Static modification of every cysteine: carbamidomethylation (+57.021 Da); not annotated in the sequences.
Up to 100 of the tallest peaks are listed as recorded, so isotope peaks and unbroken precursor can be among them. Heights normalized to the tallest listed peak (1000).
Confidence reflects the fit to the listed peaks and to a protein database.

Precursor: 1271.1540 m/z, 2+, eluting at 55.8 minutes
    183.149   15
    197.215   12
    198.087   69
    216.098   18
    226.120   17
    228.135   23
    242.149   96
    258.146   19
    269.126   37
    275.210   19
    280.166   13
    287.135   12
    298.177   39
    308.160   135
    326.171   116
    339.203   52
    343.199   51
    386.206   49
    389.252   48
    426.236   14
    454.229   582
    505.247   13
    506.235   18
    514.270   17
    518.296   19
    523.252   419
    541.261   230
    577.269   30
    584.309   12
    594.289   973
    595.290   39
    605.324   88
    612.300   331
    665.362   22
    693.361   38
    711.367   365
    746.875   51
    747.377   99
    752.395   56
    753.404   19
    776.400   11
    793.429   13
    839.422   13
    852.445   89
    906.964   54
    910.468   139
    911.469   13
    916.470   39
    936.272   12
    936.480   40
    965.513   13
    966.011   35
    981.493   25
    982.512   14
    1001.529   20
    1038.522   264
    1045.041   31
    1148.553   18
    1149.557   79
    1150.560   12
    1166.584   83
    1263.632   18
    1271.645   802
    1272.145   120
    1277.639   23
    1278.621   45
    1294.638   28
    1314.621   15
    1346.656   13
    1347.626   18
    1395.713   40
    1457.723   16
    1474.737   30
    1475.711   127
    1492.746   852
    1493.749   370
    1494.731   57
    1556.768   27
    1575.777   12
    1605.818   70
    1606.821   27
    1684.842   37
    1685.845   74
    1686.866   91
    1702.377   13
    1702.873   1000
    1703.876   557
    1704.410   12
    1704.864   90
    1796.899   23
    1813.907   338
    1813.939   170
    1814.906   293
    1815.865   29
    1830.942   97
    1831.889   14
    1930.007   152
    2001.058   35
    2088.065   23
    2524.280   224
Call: [Gln->pyro-Glu]-QTIQSAVQPLPTQQGAGTFSENKK
Conf.: 99%
Mods: cyclisation to pyroglutamate on the N-terminus | Chemical formula: C110H177N31O38 | Theoretical neutral mass: 2540.2871 Da | Mass error: +2.5 ppm | Intensity explained: 79% | Precursor neutral mass: 2540.293 Da | Order not fixed by the main ion series: Q1-I3, P11-T12, G17-T18
Ions assigned: 1702.873 y16, 594.289 b6-H2O, 1492.746 y14, 454.229 b4, 1703.876 y16 isotope, 523.252 b5-H2O, 1493.749 y14 isotope, 711.367 b7, 1813.907 y17-NH3, 612.300 b6, 1814.906 y17-NH3 isotope, 1038.522 y10, 541.261 b5, 1930.007 y18, 910.468 y8, 308.160 b3-H2O, 1475.711 y14-NH3, 326.171 b3, 1830.942 y17, 242.149 int(IQ), 605.324 y5, 1166.584 y11, 1149.557 y11-NH3, 1685.845 y16-NH3, 1605.818 y15, 198.087 int(QS-H2O), 752.395 y6, 906.964 y17-H2O++, 339.203 int(QPL), 746.875 y14++, 343.199 int(TIQ), 386.206 int(QSAV), 389.252 y3, 936.480 b9, 298.177 a3, 595.290 b6-H2O isotope, 693.361 b7-H2O, 269.126 int(QSA-H2O), 1684.842 y16-H2O, 2001.058 y19, 1474.737 y14-H2O, 1294.638 y12, 1606.821 y15 isotope, 981.493 y9, 2088.065 y20, 228.135 int(VQ), 665.362 int(PLPTQQ), 753.404 y6 isotope, 518.296 y4, 275.210 y2, 258.146 int(SAV), 216.098 int(QS), 1148.553 y11-H2O, 226.120 int(QP), 426.236 a4, 965.513 y18++, 911.469 y8 isotope, 839.422 b8, 287.135 int(QSA), 584.309 a6, 1150.560 y11-NH3 isotope

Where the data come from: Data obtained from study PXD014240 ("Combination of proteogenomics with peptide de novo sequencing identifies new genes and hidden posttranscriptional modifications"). Sample source (organism): Sordaria macrospora. The sample: strain: R19027 (wild type); genotype: wild type; genome: PRJNA391581; material: mycelium; time: 7 days; medium: BMM liquid medium; method: trypsin digestion, pH 8. Proteins were proteolysed with trypsin.